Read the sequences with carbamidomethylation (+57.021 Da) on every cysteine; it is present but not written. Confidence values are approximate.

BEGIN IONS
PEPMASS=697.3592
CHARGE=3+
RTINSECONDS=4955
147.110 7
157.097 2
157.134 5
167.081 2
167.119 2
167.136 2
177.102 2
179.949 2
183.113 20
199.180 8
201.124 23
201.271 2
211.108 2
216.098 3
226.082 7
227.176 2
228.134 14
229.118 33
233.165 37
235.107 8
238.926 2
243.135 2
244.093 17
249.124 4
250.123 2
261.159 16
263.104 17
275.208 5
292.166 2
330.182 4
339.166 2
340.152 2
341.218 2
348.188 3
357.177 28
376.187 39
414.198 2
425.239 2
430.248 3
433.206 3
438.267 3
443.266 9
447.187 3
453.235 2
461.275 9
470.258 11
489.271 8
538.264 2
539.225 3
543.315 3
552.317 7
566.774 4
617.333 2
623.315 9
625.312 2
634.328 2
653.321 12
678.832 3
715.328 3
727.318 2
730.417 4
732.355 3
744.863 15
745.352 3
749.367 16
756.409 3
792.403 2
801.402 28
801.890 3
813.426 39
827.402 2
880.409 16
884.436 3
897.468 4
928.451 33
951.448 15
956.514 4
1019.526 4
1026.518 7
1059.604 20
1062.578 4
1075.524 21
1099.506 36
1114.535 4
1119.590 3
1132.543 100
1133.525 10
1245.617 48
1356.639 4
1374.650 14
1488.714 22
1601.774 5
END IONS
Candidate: LDFIINELGFDGGFNYKK, 0.99
Modified residues: none
Mass error: +1.8 ppm
Bond coverage: 14 of 17
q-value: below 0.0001
Measured neutral mass: 2089.056 Da
Order not fixed by the main ion series: L1-D2, N6-E7, G13-F14
Ions assigned: 147.110 = y1; 275.208 = y2; 438.267 = y3; 552.317 = y4; 756.409 = y6; 813.426 = y7; 928.451 = y8; 1075.524 = y9; 538.264 = y9++; 1132.543 = y10; 566.774 = y10++; 1245.617 = y11; 623.315 = y11++; 1488.714 = y13; 744.863 = y13++; 801.402 = y14++; 229.118 = b2; 376.187 = b3; 489.271 = b4; 1114.535 = y10-H2O; 678.832 = y12-H2O++; 792.403 = y14-H2O++; 211.108 = b2-H2O; 201.124 = a2; 348.188 = a3; 461.275 = a4; 199.180 = internal-II-CO; 216.098 = internal-NE-CO; 226.082 = internal-NE-H2O; 227.176 = internal-II; 228.134 = internal-IN; 233.165 = internal-FI-CO; 235.107 = internal-DF-CO; 243.135 = internal-EL; 244.093 = internal-NE; 261.159 = internal-FI; 263.104 = internal-DF; 292.166 = internal-YK; 339.166 = internal-INE-H2O; 341.218 = internal-IIN; 357.177 = internal-INE; 414.198 = internal-NELG; 433.206 = internal-LGFD; 470.258 = internal-IINE

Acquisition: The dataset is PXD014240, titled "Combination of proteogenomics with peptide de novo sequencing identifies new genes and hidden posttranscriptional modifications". In terms of species, the sample is from Sordaria macrospora. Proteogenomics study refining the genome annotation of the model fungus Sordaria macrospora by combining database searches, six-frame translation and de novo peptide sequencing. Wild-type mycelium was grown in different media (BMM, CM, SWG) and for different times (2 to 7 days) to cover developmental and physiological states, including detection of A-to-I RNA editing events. Sample conditions: strain: R19027 (wild type); genotype: wild type; genome: PRJNA391581; material: mycelium; time: 7 days; medium: BMM liquid medium; method: trypsin digestion, pH 8. Proteolytic enzyme: trypsin.